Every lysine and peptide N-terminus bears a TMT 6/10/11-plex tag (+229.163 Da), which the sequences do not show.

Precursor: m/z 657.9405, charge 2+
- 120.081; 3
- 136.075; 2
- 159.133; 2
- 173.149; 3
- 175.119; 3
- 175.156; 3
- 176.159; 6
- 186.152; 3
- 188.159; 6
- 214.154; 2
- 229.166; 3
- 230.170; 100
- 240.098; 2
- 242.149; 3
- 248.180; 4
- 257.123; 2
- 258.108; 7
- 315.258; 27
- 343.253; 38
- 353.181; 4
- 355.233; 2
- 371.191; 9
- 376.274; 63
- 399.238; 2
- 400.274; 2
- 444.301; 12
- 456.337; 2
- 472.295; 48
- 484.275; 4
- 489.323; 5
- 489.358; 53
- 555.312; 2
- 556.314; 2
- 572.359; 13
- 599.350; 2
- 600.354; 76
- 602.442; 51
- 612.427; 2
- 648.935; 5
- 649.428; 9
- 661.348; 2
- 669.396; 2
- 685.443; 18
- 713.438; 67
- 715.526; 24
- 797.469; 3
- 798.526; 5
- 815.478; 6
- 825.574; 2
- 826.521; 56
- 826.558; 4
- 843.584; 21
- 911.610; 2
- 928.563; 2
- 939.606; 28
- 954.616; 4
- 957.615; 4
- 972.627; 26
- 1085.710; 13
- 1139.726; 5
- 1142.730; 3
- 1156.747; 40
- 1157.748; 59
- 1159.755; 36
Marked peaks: 214.154: internal-QL-CO; 230.170: intact tag; 240.098: internal-EQ-H2O; 242.149: internal-QL; 258.108: internal-EQ; 315.258: a1; 343.253: b1; 353.181: internal-EQL-H2O; 355.233: internal-QLI; 371.191: internal-EQL; 376.274: y1; 444.301: a2; 472.295: b2; 484.275: internal-EQLI; 489.358: y2; 572.359: a3; 600.354: b3; 602.442: y3; 648.935: precursor-H2O^2+; 649.428: precursor-NH3^2+; 685.443: a4; 713.438: b4; 715.526: y4; 798.526: a5; 826.521: b5; 826.558: y5-NH3; 843.584: y5; 911.610: a6; 939.606: b6; 954.616: y6-H2O; 972.627: y6
Rank 1: LEQLILK - 50%; alternatively LEQIIIK - 50%
Leucine and isoleucine cannot be told apart here.
Measured neutral mass: 1313.866 Da

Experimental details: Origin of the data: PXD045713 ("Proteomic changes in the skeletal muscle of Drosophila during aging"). Material from Drosophila melanogaster was analysed. The protease used was trypsin. Data were collected with HCD fragmentation on Orbitrap Fusion.